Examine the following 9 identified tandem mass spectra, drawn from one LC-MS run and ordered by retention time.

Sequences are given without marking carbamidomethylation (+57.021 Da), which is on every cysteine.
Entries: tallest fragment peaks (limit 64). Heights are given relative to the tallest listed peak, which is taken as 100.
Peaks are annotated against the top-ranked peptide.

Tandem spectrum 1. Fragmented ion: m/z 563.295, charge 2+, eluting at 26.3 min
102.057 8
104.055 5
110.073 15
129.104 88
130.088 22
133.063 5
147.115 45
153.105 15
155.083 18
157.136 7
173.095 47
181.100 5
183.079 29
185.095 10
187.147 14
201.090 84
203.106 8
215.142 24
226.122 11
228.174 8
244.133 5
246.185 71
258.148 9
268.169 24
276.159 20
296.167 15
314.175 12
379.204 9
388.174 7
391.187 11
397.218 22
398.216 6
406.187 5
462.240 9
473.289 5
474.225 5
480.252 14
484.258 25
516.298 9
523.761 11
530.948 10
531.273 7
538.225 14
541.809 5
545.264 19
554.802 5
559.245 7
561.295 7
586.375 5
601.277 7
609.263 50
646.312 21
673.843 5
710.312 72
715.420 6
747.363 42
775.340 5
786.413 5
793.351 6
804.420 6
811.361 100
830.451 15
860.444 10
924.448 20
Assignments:
473.29	y4
586.38	y5
715.42	y6
830.45	y7
484.26	y8^2
102.06	imm(E)
110.07	imm(H)
Likeliest peptide: GTHDELVAQR
Estimated probability: 90%
Modifications: none | Molecular formula: C46H76N16O17 | Share of listed intensity explained: 7% | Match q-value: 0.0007 | Species: Brochothrix thermosphacta
Another precursor seems to contribute: EAITTAM(ox)DEK/2 at m/z 562.77, with y1 147.12, b2 201.09, y2 276.16, b3 314.18, y3 391.19, y4 538.23, y5 609.26, y6 710.31, y7 811.36, y8 924.45

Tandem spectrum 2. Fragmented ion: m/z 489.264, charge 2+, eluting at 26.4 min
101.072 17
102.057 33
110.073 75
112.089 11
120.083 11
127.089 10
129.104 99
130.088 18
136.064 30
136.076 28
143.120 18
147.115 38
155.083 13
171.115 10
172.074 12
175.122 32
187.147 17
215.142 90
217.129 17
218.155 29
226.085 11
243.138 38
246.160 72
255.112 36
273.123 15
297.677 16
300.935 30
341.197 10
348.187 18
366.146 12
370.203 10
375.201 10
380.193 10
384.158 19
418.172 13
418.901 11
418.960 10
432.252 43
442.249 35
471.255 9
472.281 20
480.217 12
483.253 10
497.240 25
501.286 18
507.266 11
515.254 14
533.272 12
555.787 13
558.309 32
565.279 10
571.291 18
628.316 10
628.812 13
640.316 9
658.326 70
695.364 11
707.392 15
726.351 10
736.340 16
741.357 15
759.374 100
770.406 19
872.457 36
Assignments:
175.12	y1
246.16	y2
736.34	y6
483.25	b4-NH3
Likeliest peptide: KLEEMTAR
Estimated probability: 90%
Modifications: none | Molecular formula: C40H72N12O14S | Share of listed intensity explained: 8% | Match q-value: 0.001

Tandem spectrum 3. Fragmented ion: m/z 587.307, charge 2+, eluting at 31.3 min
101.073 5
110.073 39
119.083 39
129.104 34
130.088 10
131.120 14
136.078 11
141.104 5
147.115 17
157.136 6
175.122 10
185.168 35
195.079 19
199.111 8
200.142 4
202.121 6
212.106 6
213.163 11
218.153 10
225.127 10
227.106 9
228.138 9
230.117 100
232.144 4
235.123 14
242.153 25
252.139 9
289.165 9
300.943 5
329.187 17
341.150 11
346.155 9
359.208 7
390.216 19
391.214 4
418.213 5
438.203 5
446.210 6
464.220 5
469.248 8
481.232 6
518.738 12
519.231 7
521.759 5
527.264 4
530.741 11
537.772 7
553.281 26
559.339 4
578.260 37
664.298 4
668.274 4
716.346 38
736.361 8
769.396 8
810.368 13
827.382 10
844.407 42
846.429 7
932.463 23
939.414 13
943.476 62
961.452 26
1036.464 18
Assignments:
147.12	y1
961.45	y8
481.23	y8^2
537.77	y9^2
213.16	b2
129.10	y1-H2O
130.09	y1-NH3
185.17	a2
101.07	imm(Q)
110.07	imm(H)
Likeliest peptide: VLGTDQHEFK
Estimated probability: 90%
Modifications: none | Molecular formula: C52H80N14O17 | Share of listed intensity explained: 20% | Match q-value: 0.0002 | Species: Brochothrix thermosphacta
Another precursor seems to contribute: TQVQYYGTGR/2 at m/z 586.80, with y1 175.12, b2 230.12, y2 232.14, b3 329.19, y4 390.22, y5 553.28, y6 716.35, y7 844.41, y8 943.48

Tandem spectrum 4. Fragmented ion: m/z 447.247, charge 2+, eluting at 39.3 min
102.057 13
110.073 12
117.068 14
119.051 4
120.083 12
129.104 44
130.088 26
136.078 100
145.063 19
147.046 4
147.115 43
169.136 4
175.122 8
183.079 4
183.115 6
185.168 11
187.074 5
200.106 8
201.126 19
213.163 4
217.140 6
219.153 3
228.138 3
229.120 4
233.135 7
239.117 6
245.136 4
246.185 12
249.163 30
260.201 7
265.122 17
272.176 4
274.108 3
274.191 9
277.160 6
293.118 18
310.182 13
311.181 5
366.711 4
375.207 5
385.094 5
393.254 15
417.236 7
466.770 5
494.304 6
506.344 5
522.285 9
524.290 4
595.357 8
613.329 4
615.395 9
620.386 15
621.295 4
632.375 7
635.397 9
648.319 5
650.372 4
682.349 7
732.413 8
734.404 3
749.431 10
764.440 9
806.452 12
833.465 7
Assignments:
147.12	y1
246.19	y2
393.25	y3
506.34	y4
620.39	y5
749.43	y6
806.45	y7
145.06	b2
274.11	b3
129.10	y1-H2O
130.09	y1-NH3
117.07	a2
375.21	int. NIF
102.06	imm(E)
120.08	imm(F)
Likeliest peptide: SGENIFVK
Estimated probability: 99%
Modifications: none | Molecular formula: C40H64N10O13 | Share of listed intensity explained: 35% | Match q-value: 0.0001 | Species: Brochothrix thermosphacta

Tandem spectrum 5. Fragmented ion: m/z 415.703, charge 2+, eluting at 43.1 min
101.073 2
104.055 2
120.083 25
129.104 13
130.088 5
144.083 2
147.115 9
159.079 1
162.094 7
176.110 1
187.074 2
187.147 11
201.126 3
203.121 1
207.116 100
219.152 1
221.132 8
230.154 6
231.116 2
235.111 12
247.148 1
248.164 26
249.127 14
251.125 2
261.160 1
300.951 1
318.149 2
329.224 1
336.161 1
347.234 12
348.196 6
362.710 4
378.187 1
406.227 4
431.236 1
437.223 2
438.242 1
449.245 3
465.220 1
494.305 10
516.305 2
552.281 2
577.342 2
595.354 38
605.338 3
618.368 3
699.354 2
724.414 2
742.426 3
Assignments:
147.12	y1
438.24	y4
552.28	y5
699.35	y6
130.09	y1-NH3
251.13	a2
104.06	imm(M)
120.08	imm(F)
Likeliest peptide: MFNFGSK
Estimated probability: 90%
Modifications: none | Molecular formula: C38H55N9O10S | Share of listed intensity explained: 13% | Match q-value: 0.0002 | Species: Brochothrix thermosphacta

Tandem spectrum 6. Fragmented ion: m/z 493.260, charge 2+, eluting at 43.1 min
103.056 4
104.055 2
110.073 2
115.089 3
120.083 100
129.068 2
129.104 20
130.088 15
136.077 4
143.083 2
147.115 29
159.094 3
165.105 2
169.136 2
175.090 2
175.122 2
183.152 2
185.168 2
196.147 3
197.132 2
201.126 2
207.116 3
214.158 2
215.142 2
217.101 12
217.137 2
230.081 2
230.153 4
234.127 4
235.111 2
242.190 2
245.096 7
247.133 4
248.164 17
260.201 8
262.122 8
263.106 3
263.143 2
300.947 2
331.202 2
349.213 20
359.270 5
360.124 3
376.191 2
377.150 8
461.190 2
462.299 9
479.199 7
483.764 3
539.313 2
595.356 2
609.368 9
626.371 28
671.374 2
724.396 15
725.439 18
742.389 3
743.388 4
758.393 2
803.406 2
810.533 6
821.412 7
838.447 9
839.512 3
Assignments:
147.12	y1
248.16	y2
349.21	y3
462.30	y4
609.37	y5
724.40	y6
838.45	y7
262.12	b2
377.15	b3
129.10	y1-H2O
130.09	y1-NH3
230.15	y2-H2O
331.20	y3-H2O
821.41	y7-NH3
245.10	b2-NH3
360.12	b3-NH3
234.13	a2
197.13	int. IT-H2O
215.14	int. IT
230.08	int. ND
235.11	int. DF-CO
263.11	int. DF
376.19	int. DFI
120.08	imm(F)
Likeliest peptide: FNDFITTK
Estimated probability: 99%
Modifications: none | Molecular formula: C46H68N10O14 | Share of listed intensity explained: 65% | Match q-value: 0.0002 | Species: Brochothrix thermosphacta

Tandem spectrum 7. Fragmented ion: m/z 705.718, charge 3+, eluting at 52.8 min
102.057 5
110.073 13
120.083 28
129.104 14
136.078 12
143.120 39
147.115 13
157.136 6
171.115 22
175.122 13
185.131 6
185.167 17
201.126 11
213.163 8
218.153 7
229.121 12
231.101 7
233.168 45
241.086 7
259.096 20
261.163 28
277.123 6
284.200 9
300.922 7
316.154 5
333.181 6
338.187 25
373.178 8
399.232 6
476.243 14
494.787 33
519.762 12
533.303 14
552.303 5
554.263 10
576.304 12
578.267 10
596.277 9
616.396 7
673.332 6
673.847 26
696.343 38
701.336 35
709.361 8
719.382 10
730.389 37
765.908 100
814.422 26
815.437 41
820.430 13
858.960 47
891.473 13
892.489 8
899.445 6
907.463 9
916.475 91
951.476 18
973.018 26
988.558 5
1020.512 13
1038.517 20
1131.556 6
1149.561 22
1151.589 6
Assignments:
175.12	y1
616.40	y5
494.79	y9^2
552.30	y10^2
673.85	y12^2
730.39	y13^2
765.91	y14^2
815.44	y15^2
858.96	y16^2
916.48	y17^2
973.02	y18^2
171.12	b2
284.20	b3
399.23	b4
907.46	y17-H2O^2
143.12	a2
157.14	int. AL-CO
185.13	int. AL
201.13	int. SI
229.12	int. ID
316.15	int. IDS
373.18	int. DSVA
102.06	imm(E)
Likeliest peptide: GLIDSVALNEDGSIDRVVSR
Estimated probability: 99%
Modifications: none | Molecular formula: C88H151N27O33 | Share of listed intensity explained: 49% | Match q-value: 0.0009

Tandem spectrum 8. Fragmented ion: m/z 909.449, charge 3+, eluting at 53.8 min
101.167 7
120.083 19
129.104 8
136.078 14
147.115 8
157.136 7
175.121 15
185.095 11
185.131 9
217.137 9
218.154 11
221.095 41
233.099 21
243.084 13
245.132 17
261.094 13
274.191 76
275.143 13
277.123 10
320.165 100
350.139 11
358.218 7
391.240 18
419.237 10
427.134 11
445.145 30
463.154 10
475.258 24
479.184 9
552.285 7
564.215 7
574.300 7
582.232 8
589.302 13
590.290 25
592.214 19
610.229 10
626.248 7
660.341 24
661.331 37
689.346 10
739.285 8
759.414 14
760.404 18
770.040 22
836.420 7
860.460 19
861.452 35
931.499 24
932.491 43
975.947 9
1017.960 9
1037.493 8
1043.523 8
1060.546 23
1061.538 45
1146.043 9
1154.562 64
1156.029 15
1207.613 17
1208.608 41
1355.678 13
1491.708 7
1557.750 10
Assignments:
175.12	y1
274.19	y2
552.29	y4
689.35	y5
836.42	y6
1037.49	y8
975.95	y15^2
1154.56	y18^2
221.10	b2
320.17	b3
419.24	b4
1146.04	y18-NH3^2
391.24	a4
358.22	int. PFI
574.30	int. PFITD
120.08	imm(F)
136.08	imm(Y)
Likeliest peptide: YGVVPFITDKDYYQNSFHYDVR
Estimated probability: 90%
Modifications: none | Molecular formula: C128H176N30O37 | Share of listed intensity explained: 35% | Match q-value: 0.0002 | Species: Brochothrix thermosphacta
Another precursor seems to contribute: EMSDFFEATVANGAEAK/2 at m/z 908.92, with y1 147.12, y2 218.15, b2 261.09, b4 463.15, y5 475.26, y6 589.30, b5 610.23, y7 660.34, y8 759.41, y9 860.46, y10 931.50, y11 1060.55, y12 1207.61

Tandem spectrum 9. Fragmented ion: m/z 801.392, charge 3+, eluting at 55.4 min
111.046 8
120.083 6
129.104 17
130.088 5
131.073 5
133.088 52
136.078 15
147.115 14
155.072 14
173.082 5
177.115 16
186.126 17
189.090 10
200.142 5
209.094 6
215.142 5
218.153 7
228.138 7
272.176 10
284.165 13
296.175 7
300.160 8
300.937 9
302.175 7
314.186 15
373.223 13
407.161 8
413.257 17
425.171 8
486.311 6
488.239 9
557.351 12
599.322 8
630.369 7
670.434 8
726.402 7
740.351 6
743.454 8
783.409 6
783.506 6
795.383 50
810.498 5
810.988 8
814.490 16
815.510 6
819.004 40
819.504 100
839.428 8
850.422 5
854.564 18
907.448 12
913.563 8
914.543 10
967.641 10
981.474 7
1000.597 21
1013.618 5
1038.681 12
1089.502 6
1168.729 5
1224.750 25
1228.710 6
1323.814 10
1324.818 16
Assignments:
147.12	y1
218.15	y2
740.35	y6
839.43	y7
850.42	y14^2
907.45	y15^2
129.10	y1-H2O
130.09	y1-NH3
200.14	y2-H2O
209.09	b2-NH3
425.17	b4-NH3
795.38	p-H2O^3
120.08	imm(F)
136.08	imm(Y)
Likeliest peptide: QPDTFNAERFDEIVEETYAK
Estimated probability: 90%
Modifications: none | Molecular formula: C106H156N26O38 | Share of listed intensity explained: 20% | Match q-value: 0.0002

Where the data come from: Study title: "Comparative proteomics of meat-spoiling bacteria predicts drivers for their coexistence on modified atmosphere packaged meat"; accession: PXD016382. Digestion enzyme: trypsin. Acquisition details: instrument Q Exactive HF-X, fragmentation HCD.